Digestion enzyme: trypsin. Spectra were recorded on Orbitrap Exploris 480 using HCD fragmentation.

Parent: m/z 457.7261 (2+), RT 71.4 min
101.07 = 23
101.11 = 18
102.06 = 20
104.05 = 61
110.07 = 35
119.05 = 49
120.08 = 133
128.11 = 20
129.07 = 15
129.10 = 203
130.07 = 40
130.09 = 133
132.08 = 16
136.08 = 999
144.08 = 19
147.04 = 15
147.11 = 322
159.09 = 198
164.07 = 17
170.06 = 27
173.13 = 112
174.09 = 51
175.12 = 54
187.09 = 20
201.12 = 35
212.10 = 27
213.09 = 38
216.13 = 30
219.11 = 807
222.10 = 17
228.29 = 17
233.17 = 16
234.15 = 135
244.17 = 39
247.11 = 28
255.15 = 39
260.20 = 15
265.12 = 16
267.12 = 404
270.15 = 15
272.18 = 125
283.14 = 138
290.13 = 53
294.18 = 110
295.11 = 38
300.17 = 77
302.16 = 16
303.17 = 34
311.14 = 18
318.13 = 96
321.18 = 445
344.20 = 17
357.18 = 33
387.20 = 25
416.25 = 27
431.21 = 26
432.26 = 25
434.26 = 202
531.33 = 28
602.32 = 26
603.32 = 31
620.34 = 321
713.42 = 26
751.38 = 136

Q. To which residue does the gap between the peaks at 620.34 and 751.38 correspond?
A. The spacing comes out at 131.04. That corresponds to methionine (M), residue mass 131.04.

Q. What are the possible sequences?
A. {"YMWLSSK": 0.99}

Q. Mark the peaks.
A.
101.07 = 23 [unassigned]
101.11 = 18 [K immonium]
102.06 = 20 [unassigned]
104.05 = 61 [M immonium]
110.07 = 35 [unassigned]
119.05 = 49 [unassigned]
120.08 = 133 [unassigned]
128.11 = 20 [unassigned]
129.07 = 15 [unassigned]
129.10 = 203 [y1-H2O]
130.07 = 40 [unassigned]
130.09 = 133 [y1-NH3]
132.08 = 16 [unassigned]
136.08 = 999 [Y immonium]
144.08 = 19 [unassigned]
147.04 = 15 [unassigned]
147.11 = 322 [y1]
159.09 = 198 [W immonium]
164.07 = 17 [unassigned]
170.06 = 27 [unassigned]
173.13 = 112 [LS-CO internal]
174.09 = 51 [unassigned]
175.12 = 54 [unassigned]
187.09 = 20 [unassigned]
201.12 = 35 [LS internal]
212.10 = 27 [unassigned]
213.09 = 38 [unassigned]
216.13 = 30 [y2-H2O]
219.11 = 807 [unassigned]
222.10 = 17 [unassigned]
228.29 = 17 [unassigned]
233.17 = 16 [unassigned]
234.15 = 135 [y2]
244.17 = 39 [unassigned]
247.11 = 28 [unassigned]
255.15 = 39 [unassigned]
260.20 = 15 [unassigned]
265.12 = 16 [unassigned]
267.12 = 404 [a2]
270.15 = 15 [unassigned]
272.18 = 125 [WL-CO internal]
283.14 = 138 [unassigned]
290.13 = 53 [MW-CO internal]
294.18 = 110 [unassigned]
295.11 = 38 [b2]
300.17 = 77 [WL internal]
302.16 = 16 [y5-NH3++]
303.17 = 34 [y3-H2O]
311.14 = 18 [unassigned]
318.13 = 96 [MW internal]
321.18 = 445 [y3]
344.20 = 17 [unassigned]
357.18 = 33 [unassigned]
387.20 = 25 [WLS internal]
416.25 = 27 [y4-H2O]
431.21 = 26 [MWL internal]
432.26 = 25 [unassigned]
434.26 = 202 [y4]
531.33 = 28 [unassigned]
602.32 = 26 [unassigned]
603.32 = 31 [y5-NH3]
620.34 = 321 [y5]
713.42 = 26 [unassigned]
751.38 = 136 [y6]

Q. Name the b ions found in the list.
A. b2.

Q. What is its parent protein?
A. Mitochondrial cardiolipin hydrolase (A0A8R2ASF6), residues 178 to 184; the same sequence is also encoded elsewhere (other genes: 1).